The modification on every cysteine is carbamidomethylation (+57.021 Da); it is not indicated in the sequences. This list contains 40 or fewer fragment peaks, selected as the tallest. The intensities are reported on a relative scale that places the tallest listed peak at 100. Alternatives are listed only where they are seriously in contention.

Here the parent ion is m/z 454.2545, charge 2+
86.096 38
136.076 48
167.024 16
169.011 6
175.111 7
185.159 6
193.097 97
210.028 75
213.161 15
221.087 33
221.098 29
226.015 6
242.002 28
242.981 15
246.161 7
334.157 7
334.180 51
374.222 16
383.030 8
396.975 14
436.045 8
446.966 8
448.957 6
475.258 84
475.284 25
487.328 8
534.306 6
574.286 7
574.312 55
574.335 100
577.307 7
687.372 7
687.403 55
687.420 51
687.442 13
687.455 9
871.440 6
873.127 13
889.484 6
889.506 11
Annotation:
ion	m/z
y2	246.161
y3	374.222
y4	475.258
y5	574.335
y6	687.420
b2	221.098
b3	334.180
b5	534.306
a2	193.097
internal LV	213.161
imm(L/I)	86.096
imm(Y)	136.076
Candidate peptides:
1. GYLVTQAR, secure, 98%
Chemical formula: C40H66N12O12; Calculated mass: 906.4923 Da; Mass error: +2.3 ppm; Precursor neutral mass: 906.494 Da; Residues whose order the peaks leave open: G1-Y2, A7-R8

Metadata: Organism of origin: Streptomyces globisporus. Sample conditions: strain: M1 (rhizosphere isolate); material: mycelium (intracellular proteins); time: 3 days; extract: tryptic/Lys-C peptides of TCA-precipitated protein. The digesting enzyme was trypsin. Spectra were acquired on TripleTOF 5600.